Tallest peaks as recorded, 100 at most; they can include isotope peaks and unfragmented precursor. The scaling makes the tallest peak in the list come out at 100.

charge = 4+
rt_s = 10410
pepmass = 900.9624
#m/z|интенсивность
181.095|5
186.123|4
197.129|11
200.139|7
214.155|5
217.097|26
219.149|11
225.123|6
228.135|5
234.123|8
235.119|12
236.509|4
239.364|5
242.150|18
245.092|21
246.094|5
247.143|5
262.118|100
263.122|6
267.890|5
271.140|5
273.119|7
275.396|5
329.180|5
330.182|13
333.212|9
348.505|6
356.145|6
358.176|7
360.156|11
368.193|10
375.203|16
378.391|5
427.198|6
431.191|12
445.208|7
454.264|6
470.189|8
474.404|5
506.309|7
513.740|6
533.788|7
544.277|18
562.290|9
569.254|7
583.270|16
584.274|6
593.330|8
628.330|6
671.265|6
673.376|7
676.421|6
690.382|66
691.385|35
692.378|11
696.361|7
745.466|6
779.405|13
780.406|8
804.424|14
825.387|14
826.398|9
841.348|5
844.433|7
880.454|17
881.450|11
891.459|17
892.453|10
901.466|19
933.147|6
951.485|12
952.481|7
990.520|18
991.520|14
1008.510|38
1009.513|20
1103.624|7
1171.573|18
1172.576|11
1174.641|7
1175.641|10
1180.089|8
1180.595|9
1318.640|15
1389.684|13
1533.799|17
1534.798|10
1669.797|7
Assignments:
b2	262.118
y6	690.382
y6 13C	691.385
b2-NH3	245.092
y9	990.520
PFDAI internal	544.277
y14	1533.799
y8	891.459
b3	375.203
y9 13C	991.520
y7	804.424
PFDA internal	431.191
PFD internal	360.156
y14 13C	1534.798
y3	333.212
a2	234.123
y5	593.330
GNT internal	273.119
b6	673.376
PPYS internal	445.208
b3-NH3	358.176
y10	1103.624
y11	1174.641
b25³⁺	933.147
b2 13C	263.122
b2-NH3 13C	246.094
NTL internal	329.180
Best match: FNIQLGNTLLEPHFADEKPFDAIVSNPPYSVK
Certainty: very likely, 90%
PTMs: none; Calculated mass: 3599.8300 Da; Precursor mass error: -2.6 ppm; Explained intensity: 44%; Cleavages seen: 12 of 31; Species: Chlorobaculum tepidum; Neutral mass: 3599.820 Da; Order taken from the database: F1-N2, Q4-G6, N7-K18, P19-D21, P28-Y29, S30-K32

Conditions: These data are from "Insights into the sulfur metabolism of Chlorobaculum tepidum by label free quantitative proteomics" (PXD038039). The sample originates from Chlorobaculum tepidum TLS. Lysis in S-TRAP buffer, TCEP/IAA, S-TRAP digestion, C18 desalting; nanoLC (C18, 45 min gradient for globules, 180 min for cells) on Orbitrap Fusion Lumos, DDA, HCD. Sample details: material: whole cell lysate; time: 20 hours post incubation. Digestion: trypsin. Spectra were acquired by HCD fragmentation.